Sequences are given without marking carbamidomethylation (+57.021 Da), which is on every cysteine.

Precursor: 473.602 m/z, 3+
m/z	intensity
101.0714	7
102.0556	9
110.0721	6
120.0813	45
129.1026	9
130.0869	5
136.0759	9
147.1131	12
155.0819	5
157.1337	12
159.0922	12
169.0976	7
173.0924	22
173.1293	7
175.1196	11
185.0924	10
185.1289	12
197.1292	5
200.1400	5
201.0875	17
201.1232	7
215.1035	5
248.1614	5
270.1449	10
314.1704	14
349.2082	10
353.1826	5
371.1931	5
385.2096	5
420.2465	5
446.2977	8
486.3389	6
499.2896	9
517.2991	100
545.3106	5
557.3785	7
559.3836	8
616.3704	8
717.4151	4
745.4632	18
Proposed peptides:
#1 IAELAGFTVPATTK - 0.99
Modifications: none
Chemical formula: C65H107N15O20
Calculated mass: 1417.7817 Da
Backbone bonds with an ion: 9 of 13
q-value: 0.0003
Identified fragments: [(102.0556, "Imm-E"), (120.0813, "Imm-F"), (129.1026, "y1-H2O"), (130.0869, "y1-NH3"), (147.1131, "y1"), (155.0819, "int AT-H2O"), (157.1337, "a2"), (169.0976, "int PA"), (173.0924, "int AT"), (173.1293, "int TV-CO"), (185.1289, "b2"), (197.1292, "int VP"), (201.0875, "int AE"), (201.1232, "int TV"), (248.1614, "y2"), (270.1449, "int PAT"), (314.1704, "b3"), (349.2082, "y3"), (371.1931, "int ELAG"), (385.2096, "int AELA"), (420.2465, "y4"), (499.2896, "y5-H2O"), (517.2991, "y5"), (616.3704, "y6"), (717.4151, "y7")]

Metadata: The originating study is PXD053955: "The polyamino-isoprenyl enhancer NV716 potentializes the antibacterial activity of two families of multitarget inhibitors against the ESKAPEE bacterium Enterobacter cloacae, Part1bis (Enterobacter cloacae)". This sample is of Enterobacter cloacae origin. The sample: strain: ATCC 23355; material: cell lysate; extract: streptavidin enrichment of click-labelled proteins. Protein digestion was performed with trypsin. Instrument | Q Exactive Plus. Fragment peaks have been charge-reduced to 1+ wherever their charge could be determined.